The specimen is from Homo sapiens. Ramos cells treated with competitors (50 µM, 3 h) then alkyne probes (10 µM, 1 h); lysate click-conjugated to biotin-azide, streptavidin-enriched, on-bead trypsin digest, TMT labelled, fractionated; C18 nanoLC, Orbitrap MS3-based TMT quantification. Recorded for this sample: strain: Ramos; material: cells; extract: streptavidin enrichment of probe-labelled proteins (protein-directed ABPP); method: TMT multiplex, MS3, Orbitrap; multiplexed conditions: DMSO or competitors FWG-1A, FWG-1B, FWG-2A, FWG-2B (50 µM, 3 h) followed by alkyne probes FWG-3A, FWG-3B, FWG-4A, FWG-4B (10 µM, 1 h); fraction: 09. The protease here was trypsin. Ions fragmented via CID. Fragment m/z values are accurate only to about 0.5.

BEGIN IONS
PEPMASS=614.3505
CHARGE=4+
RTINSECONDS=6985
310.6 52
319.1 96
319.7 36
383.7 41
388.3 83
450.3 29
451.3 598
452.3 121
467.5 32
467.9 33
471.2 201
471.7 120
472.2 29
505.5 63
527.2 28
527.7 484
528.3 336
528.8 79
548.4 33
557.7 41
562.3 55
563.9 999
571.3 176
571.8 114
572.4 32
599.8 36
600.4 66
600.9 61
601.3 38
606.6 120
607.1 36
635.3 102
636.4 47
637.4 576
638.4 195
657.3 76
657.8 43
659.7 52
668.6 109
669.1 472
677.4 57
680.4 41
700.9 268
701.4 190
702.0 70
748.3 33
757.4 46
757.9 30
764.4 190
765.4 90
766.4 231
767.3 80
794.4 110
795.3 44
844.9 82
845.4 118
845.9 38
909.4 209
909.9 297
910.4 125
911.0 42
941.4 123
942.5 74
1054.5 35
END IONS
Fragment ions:
y(1) +K(tmtpro)	451.3
y(2) +W	637.4
y(2)^2+	319.1
y(3) +E	766.4
y(3)^2+	383.7
y(5)^2+ +DK(tmtpro)	657.3
y(6)^2+ +S	700.9
y(7)^2+ +I	757.4
b(3) +(tmtpro)-DFI	680.4
b(4) +N	794.4
b(5) +F	941.4
b(5)^2+	471.2
b(6) +I	1054.5
b(6)^2+	527.7
b(7)^2+ +S	571.3
b(9)^2+ +DK(tmtpro)	845.4
b(10)^2+ +E	909.9
b(7)-H2O^2+	562.3
y(1) 13C	452.3
y(2) 13C	638.4
y(3) 13C	767.3
b(4) 13C	795.3
b(5) 13C	942.5
Best hit: (tmtpro)-DFINFISDK(tmtpro)EWK(tmtpro)
How sure: 99%
Runners-up: -
Mods: a TMTpro tag on the N-terminus, a TMTpro tag on K9 and a TMTpro tag on K12; Formula: C97[13C]21H179N19[15N]6O30; Calculated mass: 2453.3776 Da; Precursor error: -1.9 ppm; Matched intensity: 48%; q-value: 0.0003; Protein: Thioredoxin-related transmembrane protein 1 (TMX1, Q9H3N1); Organism: Homo sapiens